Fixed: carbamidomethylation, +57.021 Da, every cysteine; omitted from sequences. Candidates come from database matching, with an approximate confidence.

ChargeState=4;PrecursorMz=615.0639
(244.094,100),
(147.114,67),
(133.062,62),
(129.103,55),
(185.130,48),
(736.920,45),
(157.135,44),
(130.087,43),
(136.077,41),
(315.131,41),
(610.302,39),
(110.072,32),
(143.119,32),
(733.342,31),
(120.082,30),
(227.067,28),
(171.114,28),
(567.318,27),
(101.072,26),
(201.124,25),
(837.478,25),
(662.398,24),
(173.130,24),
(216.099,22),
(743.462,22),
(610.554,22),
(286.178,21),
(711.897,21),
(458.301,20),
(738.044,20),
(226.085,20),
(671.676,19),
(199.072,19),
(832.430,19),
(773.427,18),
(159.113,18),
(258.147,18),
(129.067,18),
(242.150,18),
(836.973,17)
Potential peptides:
* N(deam)QALNTDNYGHDLASVQALQRK (confidence 0.50)
* NQ(deam)ALNTDNYGHDLASVQALQRK (confidence 0.10)
The site of the modification is ambiguous.
Measured neutral mass: 2456.226 Da
Interpreted peaks (top candidate): {"244.094": "b2", "147.114": "y1", "129.103": "y1-H2O", "130.087": "y1-NH3", "136.077": "imm. Y", "315.131": "b3", "110.072": "imm. H", "227.067": "b2-NH3", "101.072": "imm. Q", "216.099": "a2", "743.462": "y6", "610.554": "prec-H2O^4", "711.897": "y13^2", "226.085": "b2-H2O", "258.147": "ASV internal"}

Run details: Organism of origin: Homo sapiens. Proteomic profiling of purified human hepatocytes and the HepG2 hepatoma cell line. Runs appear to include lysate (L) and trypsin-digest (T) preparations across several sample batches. Sample conditions: method: Q Exactive, LC-MS/MS. Digestion enzyme: trypsin. Tandem mass spectra were obtained by HCD.